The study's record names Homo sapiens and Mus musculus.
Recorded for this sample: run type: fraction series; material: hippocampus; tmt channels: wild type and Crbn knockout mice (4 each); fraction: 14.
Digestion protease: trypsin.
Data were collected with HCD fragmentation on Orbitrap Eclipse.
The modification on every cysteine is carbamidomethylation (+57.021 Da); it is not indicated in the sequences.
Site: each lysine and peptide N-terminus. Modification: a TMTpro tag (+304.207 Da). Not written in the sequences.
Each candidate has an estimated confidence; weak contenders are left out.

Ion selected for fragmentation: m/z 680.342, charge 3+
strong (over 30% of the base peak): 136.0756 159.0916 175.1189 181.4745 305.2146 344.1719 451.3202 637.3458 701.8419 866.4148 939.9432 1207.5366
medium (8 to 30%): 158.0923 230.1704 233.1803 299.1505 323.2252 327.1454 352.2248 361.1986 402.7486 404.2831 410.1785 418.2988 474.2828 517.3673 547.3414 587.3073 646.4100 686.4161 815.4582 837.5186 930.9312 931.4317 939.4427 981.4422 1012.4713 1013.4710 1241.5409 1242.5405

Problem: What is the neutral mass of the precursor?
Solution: It comes to 2038.004 Da, via (m/z − 1.00728) × 3.

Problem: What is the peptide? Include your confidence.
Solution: IEREPEDNDYLWR - near certain

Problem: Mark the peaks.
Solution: 136.0756 [imm(Y)], 158.0923 [y1-NH3], 159.0916 [imm(W)], 175.1189 [y1], 305.2146 [whole tag], 344.1719 [y2-NH3], 352.2248 [b3++], 361.1986 [y2], 418.2988 [b1], 474.2828 [y3], 547.3414 [b2], 587.3073 [b7++], 637.3458 [y4], 686.4161 [b3-NH3], 701.8419 [b9++], 815.4582 [b4-NH3], 866.4148 [y6], 981.4422 [y7], 1207.5366 [y9]

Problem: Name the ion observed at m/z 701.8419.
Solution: mz=701.8419; ion=b9++; description=the first 9 residues (IEREPEDND), charge 2+